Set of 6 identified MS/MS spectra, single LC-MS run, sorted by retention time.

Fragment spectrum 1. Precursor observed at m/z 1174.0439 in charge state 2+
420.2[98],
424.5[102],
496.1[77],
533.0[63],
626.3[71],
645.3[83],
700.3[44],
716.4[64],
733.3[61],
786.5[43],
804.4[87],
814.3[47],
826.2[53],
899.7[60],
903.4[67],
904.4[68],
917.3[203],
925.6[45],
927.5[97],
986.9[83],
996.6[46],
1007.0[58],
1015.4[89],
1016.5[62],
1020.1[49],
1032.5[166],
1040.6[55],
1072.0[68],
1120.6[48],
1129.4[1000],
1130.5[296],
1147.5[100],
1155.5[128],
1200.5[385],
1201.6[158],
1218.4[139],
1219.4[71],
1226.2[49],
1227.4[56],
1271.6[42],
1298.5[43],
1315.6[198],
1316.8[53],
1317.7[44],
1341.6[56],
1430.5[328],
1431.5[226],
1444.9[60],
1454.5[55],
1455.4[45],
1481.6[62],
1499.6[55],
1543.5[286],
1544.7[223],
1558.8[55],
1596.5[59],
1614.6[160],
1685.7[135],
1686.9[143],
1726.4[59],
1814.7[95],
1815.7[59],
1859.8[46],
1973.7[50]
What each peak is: 1129.4 (y10), 1200.5 (y11), 1430.5 (y13), 1543.5 (y14), 1431.5 (y13 13C), 1544.7 (y14 13C), 917.3 (b8), 1315.6 (y12 or b12), 1032.5 (b9 or y9), 1614.6 (y15), 1201.6 (y11 13C), 1218.4 (b11), 1685.7 (y16), 1147.5 (b10), 420.2 (b3), 1814.7 (y17), 1015.4 (b9-NH3), 804.4 (b7), 986.9 (b17 2+), 645.3 (b5-NH3), 1219.4 (b11 13C), 903.4 (y8), 533.0 (b4), 1016.5 (b9-NH3 13C), 733.3 (b6), 1815.7 (y17 13C), 1596.5 (y15-H2O), 1558.8 (b14)
Top candidate: YQQLEAALDDAPENREEAVDA (0.99)
Modified residues: none
Theoretical neutral mass: 2346.0612 Da
Taxon: Escherichia coli
Order not shown by the fragments: Y1-Q3, P12-E13, R15-E17, A18-A21

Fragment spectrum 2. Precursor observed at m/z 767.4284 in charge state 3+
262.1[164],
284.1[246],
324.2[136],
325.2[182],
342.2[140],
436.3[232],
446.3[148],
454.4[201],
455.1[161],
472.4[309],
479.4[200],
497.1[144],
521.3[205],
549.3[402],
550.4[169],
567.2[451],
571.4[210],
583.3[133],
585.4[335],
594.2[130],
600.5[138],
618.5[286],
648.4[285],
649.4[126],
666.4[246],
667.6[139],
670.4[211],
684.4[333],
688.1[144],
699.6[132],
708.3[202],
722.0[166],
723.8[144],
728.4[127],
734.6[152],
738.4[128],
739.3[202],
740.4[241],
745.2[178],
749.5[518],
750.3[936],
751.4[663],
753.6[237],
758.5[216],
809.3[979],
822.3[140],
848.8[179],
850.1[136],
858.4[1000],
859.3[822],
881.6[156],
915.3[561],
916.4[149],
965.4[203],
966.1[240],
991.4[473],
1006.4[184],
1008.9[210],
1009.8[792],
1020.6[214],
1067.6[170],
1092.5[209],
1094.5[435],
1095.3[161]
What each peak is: 858.4 (y16 2+), 809.3 (y15 2+), 915.3 (y17 2+), 1094.5 (y21 2+), 585.4 (b6), 684.4 (b7), 472.4 (b5), 284.1 (b3), 666.4 (b7-H2O), 1020.6 (b20 2+), 1008.9 (y19 2+), 965.4 (y18 2+), 667.6 (b7-H2O 13C), 594.2 (b12 2+)
Top candidate: IGLSTLVSVNTTNRDGQVLANK (0.90)
Modified residues: none
Theoretical neutral mass: 2299.2496 Da
Taxon: Escherichia coli
Order not shown by the fragments: G2-L3, S8-T12, N13-A20, N21-K22

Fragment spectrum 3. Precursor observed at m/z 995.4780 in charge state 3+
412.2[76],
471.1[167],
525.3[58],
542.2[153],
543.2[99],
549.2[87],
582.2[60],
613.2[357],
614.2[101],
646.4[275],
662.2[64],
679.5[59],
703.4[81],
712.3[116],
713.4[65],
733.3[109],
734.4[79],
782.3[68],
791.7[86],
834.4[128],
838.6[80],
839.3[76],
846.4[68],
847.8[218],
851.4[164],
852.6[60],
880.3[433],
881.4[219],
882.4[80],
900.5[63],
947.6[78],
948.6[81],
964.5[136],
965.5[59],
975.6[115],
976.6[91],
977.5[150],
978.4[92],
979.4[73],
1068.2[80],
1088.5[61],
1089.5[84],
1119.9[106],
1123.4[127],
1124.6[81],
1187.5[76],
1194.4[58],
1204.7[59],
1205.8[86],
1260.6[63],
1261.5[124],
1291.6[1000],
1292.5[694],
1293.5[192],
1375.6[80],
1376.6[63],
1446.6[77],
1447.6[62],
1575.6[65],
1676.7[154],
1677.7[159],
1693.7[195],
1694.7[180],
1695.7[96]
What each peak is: 1291.6 (y13), 1292.5 (y13 13C), 880.3 (y9), 613.2 (y6), 646.4 (y13 2+), 881.4 (y9 13C), 847.8 (b15 2+), 1693.7 (b15), 1694.7 (b15 13C), 471.1 (y4), 851.4 (b7), 1677.7 (b15-NH3 13C), 1676.7 (b15-NH3), 542.2 (y5), 964.5 (b8), 834.4 (b7-NH3), 1123.4 (y11), 712.3 (y7), 733.3 (b13 2+), 614.2 (y6 13C), 1124.6 (y11 13C), 713.4 (y7 13C), 965.5 (b8 13C), 1194.4 (y12)
Top candidate: QILDHIMLGDNNTDLPAENPAVAAAEDH (0.90)
Modified residues: none
Theoretical neutral mass: 2983.3982 Da
Taxon: Escherichia coli
Order not shown by the fragments: Q1-M7, G9-T13, D14-L15, E18-N19, P20-A21, A25-H28

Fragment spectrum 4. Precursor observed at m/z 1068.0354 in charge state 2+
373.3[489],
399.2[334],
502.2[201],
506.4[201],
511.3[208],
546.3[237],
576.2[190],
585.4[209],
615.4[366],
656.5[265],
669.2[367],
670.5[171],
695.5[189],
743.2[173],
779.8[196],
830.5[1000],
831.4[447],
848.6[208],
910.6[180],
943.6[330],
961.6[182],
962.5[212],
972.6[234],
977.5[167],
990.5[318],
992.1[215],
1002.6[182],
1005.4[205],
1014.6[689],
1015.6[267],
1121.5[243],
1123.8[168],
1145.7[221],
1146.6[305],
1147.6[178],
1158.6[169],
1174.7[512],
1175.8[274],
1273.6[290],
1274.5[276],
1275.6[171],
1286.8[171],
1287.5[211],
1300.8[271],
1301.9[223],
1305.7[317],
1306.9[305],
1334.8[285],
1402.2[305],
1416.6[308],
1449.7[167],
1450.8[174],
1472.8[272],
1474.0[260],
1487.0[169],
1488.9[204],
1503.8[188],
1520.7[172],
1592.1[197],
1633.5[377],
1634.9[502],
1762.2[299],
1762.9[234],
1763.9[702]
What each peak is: 830.5 (y7), 1014.6 (y9), 373.3 (y3), 831.4 (y7 13C), 615.4 (y5), 943.6 (y8), 990.5 (b9), 1305.7 (b12), 1306.9 (b12 13C), 1273.6 (y11), 1274.5 (y11 13C), 1472.8 (y13), 1015.6 (y9 13C), 1121.5 (b10), 972.6 (b9-H2O), 1762.9 (b16), 1145.7 (y10), 502.2 (y4), 1503.8 (b14-NH3), 1520.7 (b14), 977.5 (y18-H2O 2+)
Top candidate: YIASDIAQQMALSQIEPEK (0.90)
Modified residues: none
Theoretical neutral mass: 2134.0616 Da
Taxon: Escherichia coli
Order not shown by the fragments: Y1-I6, A7-Q8, S13-Q14, P17-K19

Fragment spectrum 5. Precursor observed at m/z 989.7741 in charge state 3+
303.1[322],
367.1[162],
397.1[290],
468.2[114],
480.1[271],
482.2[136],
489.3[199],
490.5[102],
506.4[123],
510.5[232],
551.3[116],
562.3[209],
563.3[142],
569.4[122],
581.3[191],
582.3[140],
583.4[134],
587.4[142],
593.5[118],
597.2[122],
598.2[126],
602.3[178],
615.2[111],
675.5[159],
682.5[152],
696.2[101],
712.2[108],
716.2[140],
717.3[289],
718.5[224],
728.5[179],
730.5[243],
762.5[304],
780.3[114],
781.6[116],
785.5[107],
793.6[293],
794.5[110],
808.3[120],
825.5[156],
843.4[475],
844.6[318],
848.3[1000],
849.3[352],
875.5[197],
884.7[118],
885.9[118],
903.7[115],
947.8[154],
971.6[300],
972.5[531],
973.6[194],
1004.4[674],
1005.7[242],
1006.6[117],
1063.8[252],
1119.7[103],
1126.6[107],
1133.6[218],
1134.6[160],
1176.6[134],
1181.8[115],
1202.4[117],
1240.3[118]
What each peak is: 848.3 (y7), 1004.4 (y9), 843.4 (b8), 849.3 (y7 13C), 303.1 (y2), 717.3 (y6), 730.5 (b13 2+ or b7), 1133.6 (y10), 489.3 (y4), 602.3 (y5), 1134.6 (y10 13C), 1240.3 (b22 2+), 1202.4 (b11), 712.2 (b7-H2O), 1119.7 (y19 2+)
Top candidate: DSGQNDLIDEDTRDM[Oxidation]LEGVMDIADQR (0.90)
Modified residues: oxidation on M15
Theoretical neutral mass: 2966.2870 Da
Taxon: Escherichia coli
Order not shown by the fragments: D1-L7, D9-D11, T12-L16, G18-V19, A23-D24, Q25-R26

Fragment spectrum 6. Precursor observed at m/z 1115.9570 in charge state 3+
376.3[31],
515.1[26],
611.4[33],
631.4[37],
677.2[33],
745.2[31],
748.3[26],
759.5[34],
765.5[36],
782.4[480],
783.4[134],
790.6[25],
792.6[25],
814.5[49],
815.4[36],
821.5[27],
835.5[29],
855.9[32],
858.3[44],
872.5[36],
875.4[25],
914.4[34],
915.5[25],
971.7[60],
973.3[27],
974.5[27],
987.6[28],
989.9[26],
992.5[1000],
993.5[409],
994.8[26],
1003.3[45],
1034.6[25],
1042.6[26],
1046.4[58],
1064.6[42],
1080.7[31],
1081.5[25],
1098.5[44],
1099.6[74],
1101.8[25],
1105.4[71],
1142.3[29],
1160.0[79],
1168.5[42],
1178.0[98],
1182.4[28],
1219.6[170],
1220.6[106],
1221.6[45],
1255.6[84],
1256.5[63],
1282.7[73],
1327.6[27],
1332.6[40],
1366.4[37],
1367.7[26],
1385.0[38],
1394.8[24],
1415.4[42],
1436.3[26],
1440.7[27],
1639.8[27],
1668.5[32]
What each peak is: 992.5 (y9), 782.4 (y7), 993.5 (y9 13C), 1219.6 (y11), 783.4 (y7 13C), 1220.6 (y11 13C), 1178.0 (b23 2+), 1255.6 (b13), 1282.7 (b25 2+), 1256.5 (b13 13C), 914.4 (b10), 1436.3 (b28 2+), 915.5 (b10 13C)
Top candidate: ISSLSAGANINNIKPASFDLINIPIPPLAEQK (0.90)
Modified residues: none
Theoretical neutral mass: 3344.8344 Da
Taxon: Escherichia coli
Order not shown by the fragments: I1-I10, N11-I13, K14-I21, N22-I23, P24-I25, P26-L28, A29-K32

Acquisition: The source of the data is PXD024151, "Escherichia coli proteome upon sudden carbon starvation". Biological source: Escherichia coli. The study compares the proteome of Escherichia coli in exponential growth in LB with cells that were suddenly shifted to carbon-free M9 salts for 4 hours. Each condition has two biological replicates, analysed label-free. Recorded for this sample: material: cells. Protease: trypsin. Peptides were fragmented with CID and the spectra were recorded on LTQ Orbitrap Elite. Fragment m/z values are accurate only to about 0.5.